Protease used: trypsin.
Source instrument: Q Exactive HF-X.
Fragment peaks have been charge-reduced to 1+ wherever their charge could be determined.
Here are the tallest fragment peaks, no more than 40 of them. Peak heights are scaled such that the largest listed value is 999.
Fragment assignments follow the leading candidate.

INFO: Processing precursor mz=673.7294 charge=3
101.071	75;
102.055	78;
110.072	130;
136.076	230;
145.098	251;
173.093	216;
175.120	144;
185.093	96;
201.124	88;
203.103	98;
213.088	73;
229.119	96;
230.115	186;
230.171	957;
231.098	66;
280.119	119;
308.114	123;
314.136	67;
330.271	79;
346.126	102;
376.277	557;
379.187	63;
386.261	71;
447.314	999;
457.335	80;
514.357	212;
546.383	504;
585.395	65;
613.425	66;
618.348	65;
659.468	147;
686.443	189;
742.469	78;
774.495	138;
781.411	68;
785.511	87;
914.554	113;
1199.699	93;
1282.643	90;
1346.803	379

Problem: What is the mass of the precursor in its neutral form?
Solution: (m/z − 1.00728) × 3 = 2018.166 Da.

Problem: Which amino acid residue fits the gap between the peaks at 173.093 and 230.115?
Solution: The spacing comes out at 57.022. That corresponds to glycine (G), residue mass 57.021.

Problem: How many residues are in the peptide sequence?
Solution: The peptide is 15 residues long.

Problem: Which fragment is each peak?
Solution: 102.06 E immonium | 145.10 a2+ | 173.09 b2+ | 185.09 internal TT-H2O | 201.12 internal VE-CO | 203.10 internal TT | 213.09 internal ET-H2O | 229.12 internal VE | 230.12 b3+ | 230.17 cleaved tag | 231.10 internal ET | 346.13 internal TED | 376.28 y1+ | 447.31 y2+ | 457.34 internal VK[TMT6plex] | 514.36 internal GVK[TMT6plex] | 546.38 y3+ | 585.40 internal AGVK[TMT6plex] | 613.43 internal GVK[TMT6plex]V | 659.47 y4+ | 686.44 b5+ | 774.50 y5+ | 785.51 b6+ | 914.55 b7+

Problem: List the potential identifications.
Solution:
- TAGVK[TMT6plex]VETTEDLVAK[TMT6plex] (confidence 0.99)